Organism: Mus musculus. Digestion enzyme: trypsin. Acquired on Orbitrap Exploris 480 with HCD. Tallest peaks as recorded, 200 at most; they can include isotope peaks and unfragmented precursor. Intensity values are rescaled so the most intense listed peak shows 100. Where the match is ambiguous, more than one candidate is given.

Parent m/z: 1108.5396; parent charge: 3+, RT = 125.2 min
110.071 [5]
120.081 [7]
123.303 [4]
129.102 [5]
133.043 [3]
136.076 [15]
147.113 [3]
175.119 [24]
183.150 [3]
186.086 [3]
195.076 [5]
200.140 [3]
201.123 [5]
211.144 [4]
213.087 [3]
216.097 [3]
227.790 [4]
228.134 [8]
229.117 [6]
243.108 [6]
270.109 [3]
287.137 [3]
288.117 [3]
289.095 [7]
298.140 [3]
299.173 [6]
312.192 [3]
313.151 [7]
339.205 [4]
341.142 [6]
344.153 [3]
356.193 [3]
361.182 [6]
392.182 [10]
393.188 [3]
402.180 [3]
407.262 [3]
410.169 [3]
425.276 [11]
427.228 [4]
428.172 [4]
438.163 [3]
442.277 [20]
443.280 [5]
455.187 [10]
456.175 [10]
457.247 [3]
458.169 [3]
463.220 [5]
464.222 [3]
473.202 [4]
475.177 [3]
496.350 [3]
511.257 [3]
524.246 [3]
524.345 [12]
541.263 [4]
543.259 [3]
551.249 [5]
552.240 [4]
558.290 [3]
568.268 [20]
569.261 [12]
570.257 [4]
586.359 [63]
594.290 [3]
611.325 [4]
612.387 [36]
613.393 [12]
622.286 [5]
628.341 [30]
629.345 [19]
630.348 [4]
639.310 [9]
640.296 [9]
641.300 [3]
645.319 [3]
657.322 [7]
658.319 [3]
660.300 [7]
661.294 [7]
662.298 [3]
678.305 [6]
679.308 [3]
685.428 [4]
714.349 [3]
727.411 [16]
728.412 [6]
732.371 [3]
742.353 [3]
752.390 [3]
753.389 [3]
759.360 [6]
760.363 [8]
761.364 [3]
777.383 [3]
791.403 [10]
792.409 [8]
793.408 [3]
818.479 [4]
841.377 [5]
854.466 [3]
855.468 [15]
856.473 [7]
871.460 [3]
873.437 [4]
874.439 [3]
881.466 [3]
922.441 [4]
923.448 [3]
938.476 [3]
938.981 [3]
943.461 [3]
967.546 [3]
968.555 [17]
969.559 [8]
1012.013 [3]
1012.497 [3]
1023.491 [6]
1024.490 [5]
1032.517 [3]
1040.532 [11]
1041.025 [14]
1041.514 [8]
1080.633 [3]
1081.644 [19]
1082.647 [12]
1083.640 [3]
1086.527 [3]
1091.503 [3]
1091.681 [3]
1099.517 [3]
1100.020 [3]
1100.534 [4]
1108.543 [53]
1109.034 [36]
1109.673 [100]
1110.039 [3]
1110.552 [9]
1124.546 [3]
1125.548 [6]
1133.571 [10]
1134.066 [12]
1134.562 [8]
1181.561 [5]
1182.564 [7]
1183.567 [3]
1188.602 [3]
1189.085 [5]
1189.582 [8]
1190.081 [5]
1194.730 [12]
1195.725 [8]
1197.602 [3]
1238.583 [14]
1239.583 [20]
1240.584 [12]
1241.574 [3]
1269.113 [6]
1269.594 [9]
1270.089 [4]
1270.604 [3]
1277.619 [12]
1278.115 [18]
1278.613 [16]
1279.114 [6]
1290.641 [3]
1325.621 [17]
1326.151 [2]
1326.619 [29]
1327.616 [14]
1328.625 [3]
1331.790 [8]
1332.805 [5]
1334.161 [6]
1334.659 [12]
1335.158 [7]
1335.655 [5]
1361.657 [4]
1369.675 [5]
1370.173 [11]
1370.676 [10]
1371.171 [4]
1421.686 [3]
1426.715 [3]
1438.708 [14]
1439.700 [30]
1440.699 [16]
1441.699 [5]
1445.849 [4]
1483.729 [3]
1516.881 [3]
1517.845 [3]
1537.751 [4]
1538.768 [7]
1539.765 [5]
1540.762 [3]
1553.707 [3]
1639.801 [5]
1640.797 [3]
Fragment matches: 1108.543 (p^3+), 612.387 (y6), 175.119 (y1), 442.277 (y4), 568.268 (b6-H2O), 1081.644 (y10), 1278.115 (y22^2+ iso1), 968.555 (y9), 727.411 (y7), 1278.613 (y22^2+ iso2), 855.468 (y8), 1041.025 (y19^2+ iso1), 613.393 (y6 iso1), 1134.066 (y20^2+ iso1), 1334.659 (y23^2+ iso1), 1082.647 (y10 iso1), 1277.619 (y22^2+), 569.261 (b6-NH3), 1194.730 (y11), 1370.173 (y24^2+ iso1), 1040.532 (y19^2+), 1133.571 (y20^2+), 455.187 (b5-H2O), 1370.676 (y24^2+ iso2), 456.175 (b5-NH3), 639.310 (b7-H2O), 640.296 (b7-NH3), 1134.562 (y20^2+ iso2), 1189.582 (y21-NH3^2+ iso1), 969.559 (y9 iso1), 1331.790 (y12), 1195.725 (y11 iso1), 657.322 (b7), 1538.768 (y28-NH3^2+), 856.473 (y8 iso1), 120.081 (imm. F), 1335.158 (y23^2+ iso2), 341.142 (b4-H2O), 1334.161 (y23^2+), 299.173 (internal ANL), 1279.114 (y22^2+ iso3), 1269.113 (y22-NH3^2+), 728.412 (y7 iso1), 1369.675 (y24^2+), 443.280 (y4 iso1), 1189.085 (y21-NH3^2+), 1190.081 (y21-NH3^2+ iso2), 110.071 (imm. H), 1335.655 (y23^2+ iso3), 1332.805 (y12 iso1), 1445.849 (y13), 339.205 (internal GLPA), 473.202 (b5), 1371.171 (y24^2+ iso3), 753.389 (b8-NH3), 1188.602 (y21-H2O^2+), 1516.881 (y14), 356.193 (internal GANL), 402.180 (internal IC(+57.02)Q), 213.087 (b2-H2O), 288.117 (b3), 641.300 (b7-NH3 iso1), 752.390 (b8-H2O), 1197.602 (y21^2+), 270.109 (b3-H2O), 938.981 (y17^2+ iso1), 475.177 (internal C(+57.02)QW), 133.043 (imm. C(cam)), 1012.013 (y18^2+), 938.476 (y17^2+)
Proposed sequence: ETGANLAIC(+57.02)QWGFDDEANHLLLQN(+0.98)GLPAVR 0.99
Elemental formula: C145H223N41O47S; Theoretical neutral mass: 3322.6041 Da; Mass error: -2.1 ppm; Explained intensity: 41%; Backbone bonds with an ion: 21 of 29; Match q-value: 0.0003; Observed mass: 3322.597 Da